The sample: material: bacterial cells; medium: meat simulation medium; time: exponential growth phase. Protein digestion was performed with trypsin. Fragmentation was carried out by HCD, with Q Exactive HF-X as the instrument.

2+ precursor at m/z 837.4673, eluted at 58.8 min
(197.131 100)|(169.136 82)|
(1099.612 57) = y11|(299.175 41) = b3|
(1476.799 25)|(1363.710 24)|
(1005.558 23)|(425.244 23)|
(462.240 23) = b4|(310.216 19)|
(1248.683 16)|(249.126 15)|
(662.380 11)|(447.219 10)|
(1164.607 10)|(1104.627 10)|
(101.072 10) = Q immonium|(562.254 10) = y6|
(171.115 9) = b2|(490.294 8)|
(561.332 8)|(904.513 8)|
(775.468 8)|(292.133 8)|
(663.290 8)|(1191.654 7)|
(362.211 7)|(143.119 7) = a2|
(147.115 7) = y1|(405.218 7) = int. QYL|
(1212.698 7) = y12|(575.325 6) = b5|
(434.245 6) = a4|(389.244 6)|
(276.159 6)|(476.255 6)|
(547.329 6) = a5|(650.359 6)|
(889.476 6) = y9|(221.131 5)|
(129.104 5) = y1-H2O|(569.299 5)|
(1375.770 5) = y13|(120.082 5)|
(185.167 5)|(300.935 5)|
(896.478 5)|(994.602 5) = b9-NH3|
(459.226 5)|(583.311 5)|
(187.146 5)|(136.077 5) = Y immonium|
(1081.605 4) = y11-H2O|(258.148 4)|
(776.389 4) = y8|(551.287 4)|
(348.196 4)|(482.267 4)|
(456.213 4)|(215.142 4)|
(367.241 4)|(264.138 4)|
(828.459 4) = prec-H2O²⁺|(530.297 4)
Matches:
1. AVQYLPILLTN(+0.98)GADGK (0.98)
Formula: C76H124N18O24
Explained intensity: 30%
Stretches of unproven order: A1-V2, P6-I7, L9-T10, N11-G15